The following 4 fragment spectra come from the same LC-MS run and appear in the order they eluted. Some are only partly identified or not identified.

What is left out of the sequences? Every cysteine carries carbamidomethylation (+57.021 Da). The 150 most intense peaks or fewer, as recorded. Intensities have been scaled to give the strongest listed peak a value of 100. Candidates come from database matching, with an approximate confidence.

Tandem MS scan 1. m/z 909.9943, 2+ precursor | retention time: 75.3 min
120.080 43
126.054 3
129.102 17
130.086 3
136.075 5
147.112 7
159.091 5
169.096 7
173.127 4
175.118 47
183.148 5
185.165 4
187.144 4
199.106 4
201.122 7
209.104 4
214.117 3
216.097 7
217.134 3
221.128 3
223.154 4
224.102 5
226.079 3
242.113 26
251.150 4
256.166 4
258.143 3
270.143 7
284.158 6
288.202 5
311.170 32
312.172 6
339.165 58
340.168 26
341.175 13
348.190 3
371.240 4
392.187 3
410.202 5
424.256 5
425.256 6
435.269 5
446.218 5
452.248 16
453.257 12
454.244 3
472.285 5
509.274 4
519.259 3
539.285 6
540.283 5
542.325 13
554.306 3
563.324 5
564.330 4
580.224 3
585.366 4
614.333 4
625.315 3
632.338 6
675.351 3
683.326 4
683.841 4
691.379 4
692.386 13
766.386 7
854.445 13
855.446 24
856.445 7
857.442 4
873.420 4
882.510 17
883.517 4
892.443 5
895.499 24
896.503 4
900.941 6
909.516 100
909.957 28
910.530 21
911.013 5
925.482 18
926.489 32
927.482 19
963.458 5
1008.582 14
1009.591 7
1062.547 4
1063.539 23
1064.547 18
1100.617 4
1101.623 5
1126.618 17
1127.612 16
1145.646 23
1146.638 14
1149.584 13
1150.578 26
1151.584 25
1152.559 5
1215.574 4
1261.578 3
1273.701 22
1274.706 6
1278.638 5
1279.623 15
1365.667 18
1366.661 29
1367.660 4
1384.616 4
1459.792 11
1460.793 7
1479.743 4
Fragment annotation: 175.118 = y1 | 371.240 = y3 | 585.366 = y5 | 895.499 = y7 | 1008.582 = y8 | 1145.646 = y9 | 1273.701 = y10 | 1459.792 = y12 | 446.218 = b5 | 242.113 = b3-H2O | 120.080 = Imm-F | 136.075 = Imm-Y | 896.503 = y7 iso1 | 1009.591 = y8 iso1 | 1274.706 = y10 iso1 | 1460.793 = y12 iso1
What it could be:
- GTTVSVQHLFYTLPVR isolated at M+1	0.99
Order not fixed by the main ion series: G1-V4, F10-Y11, T12-L13, P14-V15

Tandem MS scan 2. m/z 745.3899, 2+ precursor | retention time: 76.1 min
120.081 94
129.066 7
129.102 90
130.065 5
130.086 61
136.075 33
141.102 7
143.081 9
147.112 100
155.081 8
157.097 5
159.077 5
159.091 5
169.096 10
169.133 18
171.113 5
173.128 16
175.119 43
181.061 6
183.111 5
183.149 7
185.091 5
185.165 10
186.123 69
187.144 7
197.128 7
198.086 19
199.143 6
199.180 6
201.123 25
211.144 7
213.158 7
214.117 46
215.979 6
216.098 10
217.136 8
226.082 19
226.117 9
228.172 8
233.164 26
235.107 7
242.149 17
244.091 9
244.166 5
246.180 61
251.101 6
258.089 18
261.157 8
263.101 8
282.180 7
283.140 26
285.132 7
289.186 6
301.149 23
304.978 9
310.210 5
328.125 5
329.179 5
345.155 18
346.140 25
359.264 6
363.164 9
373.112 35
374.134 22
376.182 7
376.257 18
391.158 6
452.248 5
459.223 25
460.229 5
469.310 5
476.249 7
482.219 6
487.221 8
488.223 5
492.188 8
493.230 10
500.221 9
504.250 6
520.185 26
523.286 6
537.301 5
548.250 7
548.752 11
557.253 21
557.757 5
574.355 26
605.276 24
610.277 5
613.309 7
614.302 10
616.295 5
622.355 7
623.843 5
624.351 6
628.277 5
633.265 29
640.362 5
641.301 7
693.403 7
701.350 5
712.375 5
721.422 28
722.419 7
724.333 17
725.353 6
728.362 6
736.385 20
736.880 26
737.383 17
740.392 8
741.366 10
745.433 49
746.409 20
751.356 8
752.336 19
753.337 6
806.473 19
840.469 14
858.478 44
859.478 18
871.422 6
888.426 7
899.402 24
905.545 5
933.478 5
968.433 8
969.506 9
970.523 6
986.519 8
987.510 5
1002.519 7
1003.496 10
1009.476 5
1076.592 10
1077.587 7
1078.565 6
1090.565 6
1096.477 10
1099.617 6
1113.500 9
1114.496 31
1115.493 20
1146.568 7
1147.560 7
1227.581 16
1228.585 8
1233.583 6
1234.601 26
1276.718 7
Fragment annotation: 147.112 = y1 | 246.180 = y2 | 359.264 = y3 | 574.355 = y5 | 721.422 = y6 | 858.478 = y7 | 1099.617 = y9 | 623.843 = y10++ | 244.091 = b2 | 391.158 = b3 | 129.102 = y1-H2O | 130.086 = y1-NH3 | 469.310 = y4-H2O | 840.469 = y7-H2O | 969.506 = y8-NH3 | 226.082 = b2-H2O | 374.134 = b3-NH3 | 487.221 = b4-NH3 | 752.336 = b6-NH3 | 376.182 = b6-H2O++ | 899.402 = b7-NH3 | 493.230 = b8-H2O++ | 1113.500 = b9-H2O | 1114.496 = b9-NH3 | 557.253 = b9-H2O++ | 1227.581 = b10-NH3 | 216.098 = a2 | 363.164 = a3 | 736.385 = p-H2O++ | 736.880 = p-NH3++ | 329.179 = SQI internal | 476.249 = FSQI internal | 500.221 = QHFS internal | 120.081 = Imm-F | 488.223 = b4-NH3 iso1 | 557.757 = b9-H2O++ iso1 | 624.351 = y10++ iso1 | 722.419 = y6 iso1 | 737.383 = p-NH3++ iso1 | 753.337 = b6-NH3 iso1 | 859.478 = y7 iso1 | 1115.493 = b9-NH3 iso1 | 1228.585 = b10-NH3 iso1
What it could be:
- QN(deam)FIQHFSQIVK	0.99
Error: -4.9 ppm | Order not fixed by the main ion series: Q1-N2, I4-Q5, S8-Q9

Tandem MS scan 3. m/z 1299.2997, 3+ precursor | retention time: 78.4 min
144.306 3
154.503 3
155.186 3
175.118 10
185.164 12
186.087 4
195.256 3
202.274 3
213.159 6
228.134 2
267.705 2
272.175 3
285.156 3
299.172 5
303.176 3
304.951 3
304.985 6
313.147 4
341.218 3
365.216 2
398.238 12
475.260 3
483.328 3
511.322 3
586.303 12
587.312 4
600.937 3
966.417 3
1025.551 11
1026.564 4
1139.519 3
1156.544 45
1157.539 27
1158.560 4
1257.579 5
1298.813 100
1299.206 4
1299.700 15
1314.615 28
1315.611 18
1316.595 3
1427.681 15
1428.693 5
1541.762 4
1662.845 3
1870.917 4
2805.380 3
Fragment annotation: 175.118 = y1 | 303.176 = y2 | 586.303 = y4 | 1156.544 = y10 | 1257.579 = y11 | 1314.615 = y12 | 1427.681 = y13 | 213.159 = b2 | 341.218 = b3 | 398.238 = b4 | 511.322 = b5 | 1139.519 = y10-NH3 | 185.164 = a2 | 483.328 = a5 | 186.087 = QG internal | 228.134 = VQ internal | 285.156 = VQG internal | 299.172 = QGI internal | 313.147 = SQP internal | 1157.539 = y10 iso1 | 1315.611 = y12 iso1 | 1428.693 = y13 iso1
What it could be:
- LVQGISFSQPTCPEHMLVNSQLLGTPGSSQNPWQR isolated at M+2	0.75
- LVQGISFSQPTCPEHMLVN(deam)SQLLGTPGSSQNPWQR isolated at M+1	0.10
Deamidation and a 13C precursor both add about 1 Da.

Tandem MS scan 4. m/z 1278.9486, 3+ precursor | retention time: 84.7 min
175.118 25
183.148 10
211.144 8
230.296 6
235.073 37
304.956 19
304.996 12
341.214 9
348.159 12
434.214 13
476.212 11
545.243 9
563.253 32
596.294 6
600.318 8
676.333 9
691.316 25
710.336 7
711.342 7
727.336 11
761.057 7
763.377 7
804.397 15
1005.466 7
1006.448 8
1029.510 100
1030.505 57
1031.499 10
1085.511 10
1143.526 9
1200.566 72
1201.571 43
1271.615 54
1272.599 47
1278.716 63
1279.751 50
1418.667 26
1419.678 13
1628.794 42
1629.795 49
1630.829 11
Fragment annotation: 175.118 = y1 | 434.214 = y3 | 691.316 = y5 | 804.397 = y6 | 1029.510 = y8 | 1200.566 = y10 | 1271.615 = y11 | 1418.667 = y12 | 1628.794 = y14 | 235.073 = b2 | 348.159 = b3 | 476.212 = b4 | 563.253 = b5 | 676.333 = b6 | 763.377 = b7 | 1005.466 = b9 | 545.243 = b5-H2O | 1085.511 = b10-NH3 | 183.148 = PL-CO internal | 211.144 = PL internal | 1030.505 = y8 iso1 | 1201.571 = y10 iso1 | 1419.678 = y12 iso1 | 1629.795 = y14 iso1
What it could be:
- SM(ox)LQSLSQNPDLAAQMMLNNPLFAGNPQLQEQMR isolated at M+3	0.85
Order not fixed by the main ion series: S1-M2, Q8-N9, P10-N20, P21-L22, G25-N26, P27-Q28, Q30-E31, Q32-M33

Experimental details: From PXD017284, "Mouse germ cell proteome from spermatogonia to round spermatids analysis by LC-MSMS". The sample was sourced from Mus musculus. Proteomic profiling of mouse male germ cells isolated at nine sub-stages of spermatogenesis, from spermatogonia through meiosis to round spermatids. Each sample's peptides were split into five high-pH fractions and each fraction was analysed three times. Experimental condition: material: male germ cells; fraction: fraction 5. Digestion was done with trypsin. Spectra were acquired by HCD fragmentation; the instrument was Q Exactive HF.